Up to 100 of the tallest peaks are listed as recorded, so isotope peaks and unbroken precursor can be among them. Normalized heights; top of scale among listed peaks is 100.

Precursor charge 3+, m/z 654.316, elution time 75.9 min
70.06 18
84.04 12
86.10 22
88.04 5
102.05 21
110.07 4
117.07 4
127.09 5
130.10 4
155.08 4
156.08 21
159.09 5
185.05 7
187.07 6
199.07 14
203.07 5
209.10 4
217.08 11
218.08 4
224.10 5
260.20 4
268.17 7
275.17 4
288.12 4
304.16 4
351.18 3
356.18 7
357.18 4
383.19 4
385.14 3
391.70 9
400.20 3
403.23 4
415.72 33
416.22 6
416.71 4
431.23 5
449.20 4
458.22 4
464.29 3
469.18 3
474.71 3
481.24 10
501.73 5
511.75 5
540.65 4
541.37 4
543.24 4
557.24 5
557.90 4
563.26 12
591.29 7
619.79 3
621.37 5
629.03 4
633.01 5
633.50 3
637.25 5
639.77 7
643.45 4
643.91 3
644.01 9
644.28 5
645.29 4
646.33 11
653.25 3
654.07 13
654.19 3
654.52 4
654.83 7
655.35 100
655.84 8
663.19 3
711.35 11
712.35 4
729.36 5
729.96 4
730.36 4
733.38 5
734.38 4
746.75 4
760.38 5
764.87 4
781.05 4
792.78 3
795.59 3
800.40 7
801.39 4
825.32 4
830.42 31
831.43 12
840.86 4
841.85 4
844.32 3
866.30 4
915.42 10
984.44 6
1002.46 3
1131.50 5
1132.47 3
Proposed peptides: {"HTIEFTADSEPGIYLMH": "90%"}
PTMs: none | Calculated monoisotopic mass: 1959.9037 Da | Intensity explained: 46% | Backbone bonds with an ion: 10 of 16 | From protein: Membrane protein (aniA, I3R6M2) | Location: 326-342 | Species: Haloferax mediterranei | Measured neutral mass: 1959.926 Da
Assignments: 156.08 = y1, 400.20 = y3, 563.26 = y4, 733.38 = y6, 830.42 = y7, 415.72 = y7++, 481.24 = b4, 729.36 = b6, 800.40 = b7, 915.42 = b8, 458.22 = b8++, 1002.46 = b9, 501.73 = b9++, 1131.50 = b10, 711.35 = b6-H2O, 356.18 = b6-H2O++, 391.70 = b7-H2O++, 449.20 = b8-H2O++, 984.44 = b9-H2O, 557.24 = b10-H2O++, 187.07 = internal AD, 199.07 = internal SE-H2O, 203.07 = internal DS, 217.08 = internal SE, 268.17 = internal PGI, 288.12 = internal TAD, 431.23 = internal PGIY, 70.06 = Imm-P, 86.10 = Imm-L/I, 102.05 = Imm-E, 416.22 = y7++ M+1, 712.35 = b6-H2O M+1, 730.36 = b6 M+1, 734.38 = y6 M+1, 831.43 = y7 M+1

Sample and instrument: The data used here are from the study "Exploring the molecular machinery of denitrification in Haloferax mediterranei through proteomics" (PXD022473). The sample was sourced from Haloferax mediterranei ATCC 33500. The protease here was trypsin. The fragmentation method was CID.